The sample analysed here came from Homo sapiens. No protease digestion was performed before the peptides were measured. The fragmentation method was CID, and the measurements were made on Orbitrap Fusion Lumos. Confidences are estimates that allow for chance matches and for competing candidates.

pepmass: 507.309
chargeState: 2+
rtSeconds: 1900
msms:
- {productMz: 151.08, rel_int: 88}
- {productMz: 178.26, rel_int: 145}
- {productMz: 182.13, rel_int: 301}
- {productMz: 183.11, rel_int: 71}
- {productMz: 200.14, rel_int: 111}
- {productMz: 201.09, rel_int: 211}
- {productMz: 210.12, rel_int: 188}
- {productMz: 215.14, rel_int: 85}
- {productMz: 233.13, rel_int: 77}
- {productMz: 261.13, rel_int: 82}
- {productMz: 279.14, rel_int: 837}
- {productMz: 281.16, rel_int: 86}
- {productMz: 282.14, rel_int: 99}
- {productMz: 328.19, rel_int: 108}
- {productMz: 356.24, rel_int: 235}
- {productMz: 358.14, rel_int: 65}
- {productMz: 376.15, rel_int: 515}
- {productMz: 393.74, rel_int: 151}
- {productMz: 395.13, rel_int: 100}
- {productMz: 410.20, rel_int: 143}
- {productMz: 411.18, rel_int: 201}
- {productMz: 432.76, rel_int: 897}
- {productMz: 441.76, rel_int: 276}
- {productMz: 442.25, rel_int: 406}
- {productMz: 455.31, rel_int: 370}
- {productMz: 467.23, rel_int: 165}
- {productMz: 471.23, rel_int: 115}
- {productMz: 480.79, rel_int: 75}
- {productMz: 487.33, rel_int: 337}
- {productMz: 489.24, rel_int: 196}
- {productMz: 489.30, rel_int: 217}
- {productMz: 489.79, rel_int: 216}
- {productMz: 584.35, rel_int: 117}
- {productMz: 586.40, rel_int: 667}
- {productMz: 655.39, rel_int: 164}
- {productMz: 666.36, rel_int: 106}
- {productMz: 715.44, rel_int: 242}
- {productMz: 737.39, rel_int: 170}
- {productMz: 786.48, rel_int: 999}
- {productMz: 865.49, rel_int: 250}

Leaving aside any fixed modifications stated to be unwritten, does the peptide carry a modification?
No, there is none to report.

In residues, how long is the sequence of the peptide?
Residues: 9.

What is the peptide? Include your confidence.
QVAEVRAKL 99%

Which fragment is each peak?
200.14 [a2]; 201.09 [internal AE]; 210.12 [b2-H2O]; 281.16 [b3-H2O]; 282.14 [b3-NH3]; 356.24 [internal RAK]; 393.74 [y7^2]; 410.20 [b4-H2O]; 411.18 [b4-NH3]; 432.76 [b8-H2O^2]; 441.76 [b8^2]; 455.31 [internal VRAK]; 487.33 [y4]; 586.40 [y5]; 666.36 [b6-NH3]; 715.44 [y6]; 737.39 [b7-NH3]; 786.48 [y7]; 865.49 [b8-NH3]

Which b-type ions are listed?
b8.

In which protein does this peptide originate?
Apolipoprotein E (APOE, P02649), residues 253 to 261.